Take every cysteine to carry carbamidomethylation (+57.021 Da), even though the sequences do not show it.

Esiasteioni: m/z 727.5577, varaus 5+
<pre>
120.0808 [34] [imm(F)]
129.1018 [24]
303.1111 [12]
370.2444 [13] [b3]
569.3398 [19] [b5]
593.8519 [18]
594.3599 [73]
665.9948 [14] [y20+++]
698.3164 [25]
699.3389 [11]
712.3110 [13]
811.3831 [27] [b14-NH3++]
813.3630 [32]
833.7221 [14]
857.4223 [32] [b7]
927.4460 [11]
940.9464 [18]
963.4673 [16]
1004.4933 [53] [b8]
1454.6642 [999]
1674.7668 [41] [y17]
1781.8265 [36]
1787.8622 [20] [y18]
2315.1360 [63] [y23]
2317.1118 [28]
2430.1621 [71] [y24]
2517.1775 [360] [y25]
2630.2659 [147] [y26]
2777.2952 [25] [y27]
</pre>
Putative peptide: KLQAQCQFLSDGYVAHLGQLEAGSHSHASSGPPR - probable, 90%
Modifications: only the fixed ones | Theoretical neutral mass: 3632.7543 Da | Error: -0.6 ppm | Share of listed intensity explained: 41% | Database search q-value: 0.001 | Protein match: Membrane-associated phosphatidylinositol transfer protein 1 (PITPNM1, O00562) | Protein positions: 1151-1184 | Species: Homo sapiens | Measured neutral mass: 3632.752 Da | Residues the ladder does not order: K1-Q3, A4-Q5, C6-Q7, G12-V14, A15-H16, G18-R34

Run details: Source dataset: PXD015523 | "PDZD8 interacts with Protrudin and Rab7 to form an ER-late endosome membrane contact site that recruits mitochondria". The sample comes from Homo sapiens. Recorded for this sample: strain: HCT116; material: cells; treatment: DSP crosslinking; extract: immunoprecipitation, on-bead tryptic digest. The proteins underwent trypsin digestion. Measurements were performed with Q Exactive Plus as the instrument. Processing: isotope clusters collapsed and converted to charge 1; other peaks left as measured.